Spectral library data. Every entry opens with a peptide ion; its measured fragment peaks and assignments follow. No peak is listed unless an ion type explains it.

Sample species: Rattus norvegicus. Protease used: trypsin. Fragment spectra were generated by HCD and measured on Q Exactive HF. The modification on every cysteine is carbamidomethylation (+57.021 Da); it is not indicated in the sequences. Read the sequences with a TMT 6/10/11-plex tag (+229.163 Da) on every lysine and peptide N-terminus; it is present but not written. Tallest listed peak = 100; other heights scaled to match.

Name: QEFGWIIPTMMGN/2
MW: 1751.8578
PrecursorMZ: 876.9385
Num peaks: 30
101.071 6 imm. Q
104.054 20 imm. M
120.081 14 imm. F
133.061 12 y(1)+
159.091 6 imm. W
171.113 9 int. PT-CO
173.055 6 y(2)-NH3+
181.097 29 int. PT-H2O
183.149 7 int. IP-CO
190.083 21 y(2)+
199.107 32 int. PT
211.144 6 int. IP
230.171 23 tag ion
263.086 7 int. MM
312.139 25 int. PTM-H2O
321.122 16 y(3)+
330.149 39 int. PTM
358.228 7 b(1)+
452.162 8 y(4)+
461.191 11 int. PTMM
487.271 12 b(2)+
632.248 5 y(6)-H2O+
633.242 6 y(6)-NH3+
634.336 14 b(3)+
650.264 47 y(6)+
691.362 25 b(4)+
962.528 11 a(6)+
990.525 100 b(6)+
1103.609 89 b(7)+
1283.688 5 b(9)-H2O+
Probability: 99%

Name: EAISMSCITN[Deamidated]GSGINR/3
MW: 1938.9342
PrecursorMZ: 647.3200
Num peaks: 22
104.053 37 imm. M
133.043 28 imm. C(cam)
175.119 79 y(1)+
230.171 81 tag ion
430.252 11 b(2)+
459.273 9 y(4)+
543.336 31 b(3)+
546.305 10 y(5)+
603.319 53 y(6)+
612.363 26 b(4)-H2O+
630.370 62 b(4)+
718.350 60 y(7)+
761.408 28 b(5)+
801.388 10 y(8)-H2O+
802.375 8 y(8)-NH3+
819.397 100 y(8)+
830.425 24 b(6)-H2O+
848.446 22 b(6)+
932.485 15 y(9)+
980.476 9 a(7)+
990.468 11 b(7)-H2O+
1008.470 27 b(7)+
Probability: 99%

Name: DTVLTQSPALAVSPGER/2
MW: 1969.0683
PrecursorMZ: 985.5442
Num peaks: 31
175.120 63 y(1)+
230.170 53 tag ion
345.198 61 b(1)+
418.250 9 a(2)+
441.212 28 y(4)-NH3+
446.245 51 b(2)+
458.236 50 y(4)+
517.319 28 a(3)+
527.298 9 b(3)-H2O+
528.241 14 y(5)-NH3+
630.406 9 a(4)+
644.336 18 y(6)+
658.400 100 b(4)+
715.380 18 y(7)+
759.445 42 b(5)+
828.461 14 y(8)+
869.493 15 b(6)-H2O+
887.503 55 b(6)+
899.506 9 y(9)+
946.544 9 a(7)+
974.538 74 b(7)+
976.541 69 prec-H2O++
996.549 78 y(10)+
1083.586 76 y(11)+
1194.616 13 y(12)-NH3+
1211.641 43 y(12)+
1255.706 20 b(10)+
1312.684 85 y(13)+
1326.752 22 b(11)+
1512.850 20 b(13)+
1524.835 19 y(15)+
Probability: 99%

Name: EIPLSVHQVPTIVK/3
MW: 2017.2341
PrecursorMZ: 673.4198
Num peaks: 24
101.071 5 imm. Q
110.072 69 imm. H
230.171 27 tag ion
266.125 12 int. HQ
359.211 5 b(1)+
365.192 6 int. VHQ
376.276 44 y(1)+
393.771 4 y(5)++
472.299 12 b(2)+
475.344 16 y(2)+
503.304 27 b(7)++
558.330 4 b(8)-H2O++
567.330 66 b(8)++
588.431 9 y(3)+
616.865 17 b(9)++
689.477 8 y(4)+
751.459 7 b(5)-H2O+
769.471 16 b(5)+
786.533 100 y(5)+
850.530 9 b(6)-H2O+
868.537 37 b(6)+
885.608 14 y(6)+
1005.595 7 b(7)+
1013.671 4 y(7)+
Probability: 99%

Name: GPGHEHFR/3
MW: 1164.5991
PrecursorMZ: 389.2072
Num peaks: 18
102.055 5 imm. E
110.072 100 imm. H
112.087 12 imm. R-NH3
158.092 9 y(1)-NH3+
175.119 51 y(1)+
230.130 5 y(3)++
230.171 72 tag ion
287.192 10 b(1)+
289.666 13 b(4)++
322.188 12 y(2)+
363.178 6 y(5)++
413.272 5 a(3)+
441.267 46 b(3)+
459.246 24 y(3)+
570.281 5 y(4)-H2O+
578.327 6 b(4)+
588.288 17 y(4)+
707.370 6 b(5)+
Probability: 99%

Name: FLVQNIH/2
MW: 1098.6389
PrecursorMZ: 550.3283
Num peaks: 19
101.072 16 imm. Q
110.072 74 imm. H
120.081 19 imm. F
156.077 100 y(1)+
230.171 29 tag ion
243.110 3 int. QN
251.151 4 y(2)-H2O+
269.161 8 y(2)+
349.245 3 a(1)+
383.204 3 y(3)+
490.324 20 b(2)+
541.815 4 prec-NH3++
561.403 6 a(3)+
589.393 24 b(3)+
717.456 23 b(4)+
803.497 7 a(5)+
831.494 45 b(5)+
916.581 4 a(6)+
944.580 10 b(6)+
Probability: 98%